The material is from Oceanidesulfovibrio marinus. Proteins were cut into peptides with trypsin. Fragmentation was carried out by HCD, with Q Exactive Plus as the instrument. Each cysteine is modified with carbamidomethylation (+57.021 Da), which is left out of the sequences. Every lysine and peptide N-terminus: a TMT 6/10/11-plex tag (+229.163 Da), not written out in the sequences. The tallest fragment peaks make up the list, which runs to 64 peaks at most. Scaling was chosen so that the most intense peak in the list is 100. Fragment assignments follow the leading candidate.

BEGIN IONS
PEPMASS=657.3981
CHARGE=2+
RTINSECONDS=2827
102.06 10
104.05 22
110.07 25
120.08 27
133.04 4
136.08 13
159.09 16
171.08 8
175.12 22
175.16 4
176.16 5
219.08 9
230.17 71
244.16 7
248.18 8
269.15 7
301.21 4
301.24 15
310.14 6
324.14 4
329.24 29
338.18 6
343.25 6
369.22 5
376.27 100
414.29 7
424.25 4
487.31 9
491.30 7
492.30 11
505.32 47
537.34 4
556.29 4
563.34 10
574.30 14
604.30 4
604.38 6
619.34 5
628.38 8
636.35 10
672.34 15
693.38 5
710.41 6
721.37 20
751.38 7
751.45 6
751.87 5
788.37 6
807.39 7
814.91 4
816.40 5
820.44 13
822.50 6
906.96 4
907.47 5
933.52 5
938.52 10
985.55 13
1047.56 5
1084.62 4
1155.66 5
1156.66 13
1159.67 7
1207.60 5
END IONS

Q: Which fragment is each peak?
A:
mz,ion
120.08,F immonium
136.08,Y immonium
230.17,tag ion
301.24,a(1)
329.24,b(1)
376.27,y(1)
491.30,y(2)
492.30,b(2)
563.34,b(3)
604.38,y(3)
710.41,b(4)
751.45,y(4)
822.50,y(5)
938.52,b(6)
985.55,y(6)

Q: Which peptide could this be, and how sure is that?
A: VYAFLDK (confident, 99%)
Probably co-isolated: EGGTFVLNCHWTLEDMEK/4 at m/z 656.83, with y(2) 505.32, b(4) 574.30, y(3) 636.35, b(5) 721.37, y(4) 751.38, b(6) 820.44, b(7) 933.52, b(8) 1047.56, b(9) 1207.60